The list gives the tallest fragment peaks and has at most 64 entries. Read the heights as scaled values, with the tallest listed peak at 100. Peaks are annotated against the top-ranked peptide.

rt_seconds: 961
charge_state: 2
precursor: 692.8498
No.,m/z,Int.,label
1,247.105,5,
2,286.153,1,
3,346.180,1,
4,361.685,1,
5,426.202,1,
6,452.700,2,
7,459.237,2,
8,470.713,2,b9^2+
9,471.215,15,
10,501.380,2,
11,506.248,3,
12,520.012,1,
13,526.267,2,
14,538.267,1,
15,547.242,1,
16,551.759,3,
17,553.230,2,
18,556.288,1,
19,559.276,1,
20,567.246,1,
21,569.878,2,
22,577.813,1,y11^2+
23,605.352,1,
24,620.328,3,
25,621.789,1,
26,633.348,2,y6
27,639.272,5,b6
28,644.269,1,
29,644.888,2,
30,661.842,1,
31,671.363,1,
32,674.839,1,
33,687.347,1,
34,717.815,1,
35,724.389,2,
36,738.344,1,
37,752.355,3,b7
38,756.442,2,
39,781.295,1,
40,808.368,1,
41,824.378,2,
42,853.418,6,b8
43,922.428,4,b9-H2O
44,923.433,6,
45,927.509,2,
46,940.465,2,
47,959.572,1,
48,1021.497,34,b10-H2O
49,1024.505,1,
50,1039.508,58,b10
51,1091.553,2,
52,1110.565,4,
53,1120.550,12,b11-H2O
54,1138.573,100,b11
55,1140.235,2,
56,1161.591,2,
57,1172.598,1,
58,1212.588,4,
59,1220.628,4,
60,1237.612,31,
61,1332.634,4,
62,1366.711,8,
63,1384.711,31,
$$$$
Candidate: TEDGHVITSVVVE
Confidence: 99%
Molecular formula: C59H97N15O23; Calculated mass: 1383.6882 Da; Protein's organism: Caenorhabditis elegans; Measured neutral mass: 1383.685 Da; Order taken from the database: T1-E2, D3-V6, V12-E13

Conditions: Taxon: Caenorhabditis elegans. The study tests whether the C. elegans METTL13 ortholog METL-13 methylates elongation factor EEF-1A at the N-terminal G2 and at K55, as the human enzyme does. EEF-1A was enriched from wild-type and metl-13(tm6870) mutant worm extracts, and its methylation was measured by LC-MS/MS. Protein digestion was performed with Glu-C.